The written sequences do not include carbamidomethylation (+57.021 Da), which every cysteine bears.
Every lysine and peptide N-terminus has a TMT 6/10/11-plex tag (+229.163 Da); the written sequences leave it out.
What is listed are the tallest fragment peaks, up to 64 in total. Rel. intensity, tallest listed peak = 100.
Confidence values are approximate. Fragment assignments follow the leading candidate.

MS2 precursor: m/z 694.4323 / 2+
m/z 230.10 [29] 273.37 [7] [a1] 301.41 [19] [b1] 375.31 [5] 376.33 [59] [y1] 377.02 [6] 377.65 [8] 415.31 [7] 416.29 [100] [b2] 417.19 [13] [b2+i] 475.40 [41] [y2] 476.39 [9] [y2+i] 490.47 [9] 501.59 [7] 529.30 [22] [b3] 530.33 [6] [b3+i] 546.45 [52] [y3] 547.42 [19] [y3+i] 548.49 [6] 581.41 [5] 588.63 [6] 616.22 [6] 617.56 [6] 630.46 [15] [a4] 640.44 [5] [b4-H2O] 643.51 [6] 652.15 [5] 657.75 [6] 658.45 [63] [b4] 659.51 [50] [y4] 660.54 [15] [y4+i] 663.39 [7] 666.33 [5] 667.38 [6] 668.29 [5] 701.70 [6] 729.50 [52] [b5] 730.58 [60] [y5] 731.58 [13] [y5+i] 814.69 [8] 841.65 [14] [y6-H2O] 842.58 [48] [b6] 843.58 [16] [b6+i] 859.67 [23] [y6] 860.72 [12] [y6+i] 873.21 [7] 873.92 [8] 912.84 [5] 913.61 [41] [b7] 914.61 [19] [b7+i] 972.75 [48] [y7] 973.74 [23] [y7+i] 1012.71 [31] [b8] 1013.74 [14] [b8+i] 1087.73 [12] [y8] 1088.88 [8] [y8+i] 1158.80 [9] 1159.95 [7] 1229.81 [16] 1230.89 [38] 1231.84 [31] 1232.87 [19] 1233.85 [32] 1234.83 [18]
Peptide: ADLEALAVK, 0.99
Modified residues: only the fixed ones
Elemental formula: C57[13C]8H112N12[15N]2O18
Matched intensity: 73%
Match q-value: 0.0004
Measured neutral mass: 1386.850 Da

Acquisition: Origin (species): Pelagomonas calceolata. Experimental condition: strain: CCMP1756; material: cells; medium: Aquil synthetic seawater; mixed conditions: iron replete, deplete and resupply at high and low light, day and night, plus pooled reference; fraction: 9. Proteins were proteolysed with trypsin. These are CID spectra acquired on LTQ Orbitrap Velos. Fragments were measured at unit resolution, so match them within 0.5 m/z.